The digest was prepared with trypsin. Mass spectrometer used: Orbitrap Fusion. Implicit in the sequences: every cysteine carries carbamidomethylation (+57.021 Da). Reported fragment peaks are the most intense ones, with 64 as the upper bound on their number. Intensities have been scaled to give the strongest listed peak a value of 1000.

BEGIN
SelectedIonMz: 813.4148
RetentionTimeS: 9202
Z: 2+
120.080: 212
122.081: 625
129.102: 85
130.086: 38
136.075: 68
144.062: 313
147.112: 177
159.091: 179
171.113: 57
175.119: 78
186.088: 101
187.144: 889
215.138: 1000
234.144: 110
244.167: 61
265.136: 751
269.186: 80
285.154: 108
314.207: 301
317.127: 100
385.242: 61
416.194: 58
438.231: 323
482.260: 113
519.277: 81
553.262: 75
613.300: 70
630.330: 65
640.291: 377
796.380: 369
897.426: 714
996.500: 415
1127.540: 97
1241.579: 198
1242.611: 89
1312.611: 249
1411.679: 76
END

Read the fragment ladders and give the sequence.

Precursor: m/z 813.4148; charge: 2+; neutral mass: 1624.815 Da.

The y ladder begins at 19.018 (water plus a proton) and is read from the C-terminus:
y1 147.112: +128.094 = K
y2 234.144: +87.032 = S
y4 438.231: +204.087 = possibly F + G (order not shown)
y5 553.262: +115.031 = D
y6 640.291: +87.029 = S
y(n) 796.380: +156.089 = possibly R, or G + V (order not shown)
y(n) 897.426: +101.046 = T
y(n) 996.500: +99.074 = V
y(n) 1127.540: +131.040 = M
y(n) 1241.579: +114.039 = N
y(n) 1312.611: +71.032 = A
y(n) 1411.679: +99.068 = V
Subtracting the last y ion from MH+: 214.14 = possibly L/I + T (order not shown)

Start at 1.007 (a proton) and follow the b series from the N-terminus:
b2 215.138: +214.131 = possibly L/I + T (order not shown)
b3 314.207: +99.069 = V
b4 385.242: +71.035 = A
b6 630.330: +245.088 = possibly M + N (order not shown)

The steps fix [214.131 Da]VANMVT[156.089 Da]SD[204.087 Da]SK, where a mass stands for residues that they leave open.

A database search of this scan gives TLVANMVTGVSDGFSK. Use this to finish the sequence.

214.131: TL, 214.132 by calculation
156.089: GV, 156.090 by calculation
204.087: GF, 204.090 by calculation
Its calculated mass is 1624.813 Da, and the precursor gives 1624.815.

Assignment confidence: 99%
Identified fragments:
mz,ion
120.08,Imm-F
129.10,y1-H2O
130.09,y1-NH3
147.11,y1
171.11,internal VA
186.09,internal AN
187.14,a2
215.14,b2
234.14,y2
285.15,internal VAN
314.21,b3
317.13,internal ANM
385.24,b4
416.19,internal VANM
438.23,y4
482.26,b5-NH3
553.26,y5
613.30,b6-NH3
630.33,b6
640.29,y6
796.38,y8
897.43,y9
996.50,y10
1127.54,y11
1241.58,y12
1312.61,y13
1411.68,y14